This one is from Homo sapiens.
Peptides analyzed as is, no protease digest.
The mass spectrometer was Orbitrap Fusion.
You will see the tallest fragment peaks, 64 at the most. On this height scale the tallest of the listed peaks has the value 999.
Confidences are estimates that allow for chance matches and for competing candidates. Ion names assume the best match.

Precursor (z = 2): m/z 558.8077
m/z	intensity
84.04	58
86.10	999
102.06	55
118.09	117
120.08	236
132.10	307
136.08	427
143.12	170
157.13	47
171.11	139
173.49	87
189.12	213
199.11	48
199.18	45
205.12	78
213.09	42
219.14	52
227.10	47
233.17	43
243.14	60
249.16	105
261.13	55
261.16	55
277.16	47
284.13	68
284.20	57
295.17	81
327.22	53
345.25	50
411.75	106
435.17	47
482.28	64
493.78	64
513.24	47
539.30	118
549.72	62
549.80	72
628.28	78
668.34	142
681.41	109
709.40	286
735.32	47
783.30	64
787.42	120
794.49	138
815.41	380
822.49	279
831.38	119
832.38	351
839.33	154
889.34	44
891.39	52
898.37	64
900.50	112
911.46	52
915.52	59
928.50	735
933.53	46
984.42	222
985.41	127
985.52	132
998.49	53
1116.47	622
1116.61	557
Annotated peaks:
- 84.04: imm(E-H2O)
- 86.10: imm(L/I)
- 102.06: imm(E)
- 120.08: imm(F)
- 132.10: y1
- 143.12: a2
- 171.11: b2
- 189.12: y2
- 284.20: y3-H2O
- 327.22: b3
- 482.28: internal LRPD
- 539.30: b5
- 549.80: precursor-H2O++
- 668.34: b6
- 787.42: a7
- 815.41: b7
- 900.50: a8
- 911.46: b8-NH3
- 928.50: b8
- 985.52: b9
- 1116.61: precursor
Putative peptide: GLRPDEFLGL
Certainty: near certain, 99%
PTMs: none
Calculated monoisotopic mass: 1115.5975 Da
Precursor mass error: +3.0 ppm
Matched intensity: 50%
Backbone bonds with an ion: 7 of 9
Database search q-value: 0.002
Neutral mass: 1115.601 Da
Residues whose order the peaks leave open: G1-L2, P4-D5